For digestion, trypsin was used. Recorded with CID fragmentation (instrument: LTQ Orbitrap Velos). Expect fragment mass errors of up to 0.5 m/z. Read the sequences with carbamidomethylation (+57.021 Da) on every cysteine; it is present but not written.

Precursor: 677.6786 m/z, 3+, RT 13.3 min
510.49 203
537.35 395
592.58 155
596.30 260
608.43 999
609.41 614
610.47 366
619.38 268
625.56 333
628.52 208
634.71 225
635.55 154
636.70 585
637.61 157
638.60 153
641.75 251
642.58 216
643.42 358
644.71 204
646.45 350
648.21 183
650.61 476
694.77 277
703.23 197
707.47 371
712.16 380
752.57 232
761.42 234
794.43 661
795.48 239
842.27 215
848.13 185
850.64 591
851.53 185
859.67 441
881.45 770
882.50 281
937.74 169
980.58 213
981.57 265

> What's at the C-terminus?
Residue: lysine (K).

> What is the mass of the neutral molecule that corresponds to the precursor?
2030.014 Da, i.e. (m/z − 1.00728) × 3.

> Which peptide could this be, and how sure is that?
GKQPVVANGNGQSSVASSSEK 99%

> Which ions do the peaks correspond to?
y6 at 608.43 | y9 at 881.45 | y8 at 794.43 | y18 2+ at 859.67 | y5 at 537.35 | y15 2+ or b15 2+ at 712.16 | y7 at 707.47 | y9 isotope at 882.50 | y13 2+ or b13 2+ at 619.38 | y8 isotope at 795.48 | y16 2+ at 761.42 | b5 at 510.49

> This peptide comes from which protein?
(thale cress) hypothetical protein (At2g21270, A0A5S9WZU6), residues 243 to 263 (other genes whose proteins hold it: 1).